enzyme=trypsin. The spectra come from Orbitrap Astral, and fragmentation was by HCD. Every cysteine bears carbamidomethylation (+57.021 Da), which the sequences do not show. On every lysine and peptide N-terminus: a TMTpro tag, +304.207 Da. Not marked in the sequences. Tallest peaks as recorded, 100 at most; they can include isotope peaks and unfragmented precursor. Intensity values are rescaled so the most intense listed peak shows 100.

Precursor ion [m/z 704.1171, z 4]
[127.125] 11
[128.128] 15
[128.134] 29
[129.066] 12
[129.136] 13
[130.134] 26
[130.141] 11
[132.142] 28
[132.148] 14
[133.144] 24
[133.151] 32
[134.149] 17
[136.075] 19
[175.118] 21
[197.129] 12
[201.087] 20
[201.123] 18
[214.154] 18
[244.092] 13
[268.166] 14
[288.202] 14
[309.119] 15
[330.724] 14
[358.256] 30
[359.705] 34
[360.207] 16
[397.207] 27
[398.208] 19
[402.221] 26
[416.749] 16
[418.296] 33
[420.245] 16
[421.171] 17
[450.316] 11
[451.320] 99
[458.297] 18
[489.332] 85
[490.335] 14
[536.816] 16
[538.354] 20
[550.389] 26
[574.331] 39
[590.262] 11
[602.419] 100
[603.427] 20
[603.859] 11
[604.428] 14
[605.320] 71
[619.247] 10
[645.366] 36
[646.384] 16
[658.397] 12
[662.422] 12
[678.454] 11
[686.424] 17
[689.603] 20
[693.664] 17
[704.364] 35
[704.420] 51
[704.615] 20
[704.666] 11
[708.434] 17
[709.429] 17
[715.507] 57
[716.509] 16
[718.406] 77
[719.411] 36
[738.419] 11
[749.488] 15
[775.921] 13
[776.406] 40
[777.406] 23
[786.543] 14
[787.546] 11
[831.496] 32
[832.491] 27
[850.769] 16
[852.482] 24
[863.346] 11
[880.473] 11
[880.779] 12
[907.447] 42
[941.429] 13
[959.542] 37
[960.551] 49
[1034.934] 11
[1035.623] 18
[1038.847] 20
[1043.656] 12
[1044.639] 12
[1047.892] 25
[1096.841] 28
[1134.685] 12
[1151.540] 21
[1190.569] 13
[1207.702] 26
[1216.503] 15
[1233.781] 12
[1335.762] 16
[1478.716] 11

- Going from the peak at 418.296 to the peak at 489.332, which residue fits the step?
  Observed difference: 71.036. Matching residue: alanine (A). Residue mass: 71.037.

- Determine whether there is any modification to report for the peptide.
  No modifications to list.

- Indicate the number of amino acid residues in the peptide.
  22 residues.

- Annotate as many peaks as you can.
  y1 +R: 175.118
y2 +L: 288.202
y5 +SQA: 574.331
y6 +A: 645.366
y7 +M: 776.406
y8 +M: 907.447
y13: 1478.716
b1 +L: 418.296
b2 +A: 489.332
b3 +I: 602.419
b4 +L: 715.507
b5 +A: 786.543
b7 +EQ: 1043.656
b9 +YE: 1335.762
y16-NH3++: 941.429
internal EQY: 421.171
imm. Y: 136.075
reporter: 127.125
reporter: 128.128
reporter: 128.134
reporter: 129.136
reporter: 130.134
reporter: 130.141
reporter: 132.142
reporter: 132.148
reporter: 133.144
reporter: 133.151
reporter: 134.149
b2 13C: 490.335
b3 13C: 603.427
b3 13C2: 604.428
b4 13C: 716.509
y7 13C: 777.406
b5 13C: 787.546

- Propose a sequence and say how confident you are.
  LAILAEQYEQSINEMMASQALR, probability 0.99

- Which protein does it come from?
  Serine/threonine-protein kinase TAO3 (TAOK3, Q9H2K8), residues 765 to 786.

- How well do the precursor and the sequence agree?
  A theoretical m/z of 704.1179 puts the error at -1.1 ppm.